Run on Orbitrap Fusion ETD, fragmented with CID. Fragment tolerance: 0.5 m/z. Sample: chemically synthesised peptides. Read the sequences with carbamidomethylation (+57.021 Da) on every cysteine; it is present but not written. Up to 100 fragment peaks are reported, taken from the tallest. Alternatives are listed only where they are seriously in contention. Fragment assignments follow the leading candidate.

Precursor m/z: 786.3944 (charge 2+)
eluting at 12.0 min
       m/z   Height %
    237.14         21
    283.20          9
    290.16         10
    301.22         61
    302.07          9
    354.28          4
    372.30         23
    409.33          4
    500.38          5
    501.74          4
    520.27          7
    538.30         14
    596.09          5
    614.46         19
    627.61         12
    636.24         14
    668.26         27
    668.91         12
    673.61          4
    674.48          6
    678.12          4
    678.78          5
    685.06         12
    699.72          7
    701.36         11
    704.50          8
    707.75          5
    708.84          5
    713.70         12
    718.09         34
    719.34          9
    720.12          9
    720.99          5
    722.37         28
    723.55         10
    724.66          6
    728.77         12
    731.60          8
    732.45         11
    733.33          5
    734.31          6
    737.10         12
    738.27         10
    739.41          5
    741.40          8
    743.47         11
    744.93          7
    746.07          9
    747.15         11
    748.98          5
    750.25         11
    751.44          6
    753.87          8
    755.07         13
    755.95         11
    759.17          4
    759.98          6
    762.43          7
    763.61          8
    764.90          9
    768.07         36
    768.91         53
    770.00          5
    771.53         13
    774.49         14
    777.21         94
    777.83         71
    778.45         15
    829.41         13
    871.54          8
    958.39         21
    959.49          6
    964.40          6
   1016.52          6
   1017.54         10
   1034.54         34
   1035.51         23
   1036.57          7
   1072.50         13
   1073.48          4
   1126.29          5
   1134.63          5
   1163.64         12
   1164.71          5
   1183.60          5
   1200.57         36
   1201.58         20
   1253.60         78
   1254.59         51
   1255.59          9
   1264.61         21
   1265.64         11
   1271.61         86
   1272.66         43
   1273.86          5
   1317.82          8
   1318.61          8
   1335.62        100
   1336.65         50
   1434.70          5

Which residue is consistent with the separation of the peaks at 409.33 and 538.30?
Spacing 128.97 -> glutamate (E), residue mass 129.04.

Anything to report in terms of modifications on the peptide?
No.

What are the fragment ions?
301.22 is y3 +PGK, 372.30 is y4 +A, 500.38 is y5 +K, 614.46 is y6 +N, 743.47 is y7 +E, 871.54 is y8 +Q, 1034.54 is y9 +Y, 1163.64 is y10 +E, 1264.61 is y11 +T, 1335.62 is y12 +A, 668.26 is y12^2, 1434.70 is y13 +V, 718.09 is y13^2, 237.14 is b2 +HV, 409.33 is b4 +AT, 538.30 is b5 +E, 701.36 is b6 +Y, 829.41 is b7 +Q, 958.39 is b8 +E, 1072.50 is b9 +N, 1200.57 is b10 +K, 1271.61 is b11 +A, 685.06 is b12^2 +P, 283.20 is y3-18, 354.28 is y4-18, 1016.52 is y9-18, 1017.54 is y9-17, 1318.61 is y12-17, 290.16 is b3-18, 520.27 is b5-18, 1183.60 is b10-17, 1253.60 is b11-18, 777.21 is precursor-18^2, 959.49 is b8 13C, 1035.51 is y9 13C, 1073.48 is b9 13C, 1164.71 is y10 13C, 1201.58 is b10 13C, 1254.59 is b11-18 13C, 1265.64 is y11 13C, 1272.66 is b11 13C, 1336.65 is y12 13C

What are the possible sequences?
HVATEYQENKAPGK
Probability: 99%

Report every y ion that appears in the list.
y3, y4, y5, y6, y7, y8, y9, y10, y11, y12 and y13.

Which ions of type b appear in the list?
b2, b4, b5, b6, b7, b8, b9, b10, b11 and b12.

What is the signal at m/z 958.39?
Identity of m/z 958.39: b8 - the first 8 residues (HVATEYQE), charge 1+.